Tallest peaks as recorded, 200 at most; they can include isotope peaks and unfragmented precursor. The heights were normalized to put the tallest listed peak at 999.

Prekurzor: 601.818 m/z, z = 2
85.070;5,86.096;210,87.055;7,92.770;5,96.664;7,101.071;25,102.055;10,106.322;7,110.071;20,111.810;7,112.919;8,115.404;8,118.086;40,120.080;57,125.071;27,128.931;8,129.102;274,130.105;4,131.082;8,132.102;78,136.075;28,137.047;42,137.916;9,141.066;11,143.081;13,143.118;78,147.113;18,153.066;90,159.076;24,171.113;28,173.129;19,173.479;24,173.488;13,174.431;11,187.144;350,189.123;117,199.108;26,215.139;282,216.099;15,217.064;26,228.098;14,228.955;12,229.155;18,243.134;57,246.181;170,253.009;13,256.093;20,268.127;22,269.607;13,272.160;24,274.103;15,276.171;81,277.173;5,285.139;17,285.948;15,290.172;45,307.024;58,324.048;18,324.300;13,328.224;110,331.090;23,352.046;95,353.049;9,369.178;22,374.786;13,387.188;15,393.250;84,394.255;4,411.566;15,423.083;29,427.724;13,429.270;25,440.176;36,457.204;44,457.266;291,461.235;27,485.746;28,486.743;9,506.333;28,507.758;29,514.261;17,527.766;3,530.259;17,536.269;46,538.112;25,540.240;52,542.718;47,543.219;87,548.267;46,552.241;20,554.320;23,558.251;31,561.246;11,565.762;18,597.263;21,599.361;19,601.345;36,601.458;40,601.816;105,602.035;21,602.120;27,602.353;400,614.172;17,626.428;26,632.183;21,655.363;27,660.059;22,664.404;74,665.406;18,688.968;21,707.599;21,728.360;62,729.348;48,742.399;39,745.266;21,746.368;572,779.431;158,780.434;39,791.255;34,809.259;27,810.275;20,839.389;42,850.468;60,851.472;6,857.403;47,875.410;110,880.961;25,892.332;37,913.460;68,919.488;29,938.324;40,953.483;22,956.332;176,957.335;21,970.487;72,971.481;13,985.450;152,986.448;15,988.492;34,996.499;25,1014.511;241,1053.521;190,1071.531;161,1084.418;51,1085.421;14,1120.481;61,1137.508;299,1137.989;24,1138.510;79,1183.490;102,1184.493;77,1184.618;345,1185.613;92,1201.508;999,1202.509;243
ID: TIIEPTSGNTGI, very strong
Chemical formula: C51H87N13O20
Calculated mass: 1201.6190 Da
Backbone bonds with an ion: 9 of 11
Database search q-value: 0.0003
Protein: Cystathionine beta-synthase (CBS, P35520)
Location: 141-152
Organism: Homo sapiens
Marked peaks: 132.102 y1 +I | 189.123 y2 +G | 290.172 y3 +T | 461.235 y5 +GN | 548.267 y6 +S | 746.368 y8 +PT | 875.410 y9 +E | 988.492 y10 +I | 215.139 b2 +TI | 328.224 b3 +I | 457.266 b4 +E | 554.320 b5 +P | 655.363 b6 +T | 742.399 b7 +S | 913.460 b9 +GN | 1014.511 b10 +T | 1071.531 b11 +G | 171.113 y2-H2O | 272.160 y3-H2O | 387.188 y4-NH3 | 530.259 y6-H2O | 728.360 y8-H2O | 729.348 y8-NH3 | 857.403 y9-H2O | 970.487 y10-H2O | 996.499 b10-H2O | 1053.521 b11-H2O | 187.144 a2 | 429.270 a4 | 601.816 p 2+ | 457.204 int PTSGN | 558.251 int PTSGNT | 86.096 immonium L/I | 87.055 immonium N | 102.055 immonium E

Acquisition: Sample source (organism): Homo sapiens. Sample details: run type: fraction series; strain: SK-N-MC expressing HLA-A*02:01; material: cells; health: Ewing sarcoma; treatment: untreated; extract: HLA class I peptides (bb7.2 immunoprecipitation); fraction: 7. The samples were not digested with a protease. Acquired on Orbitrap Fusion.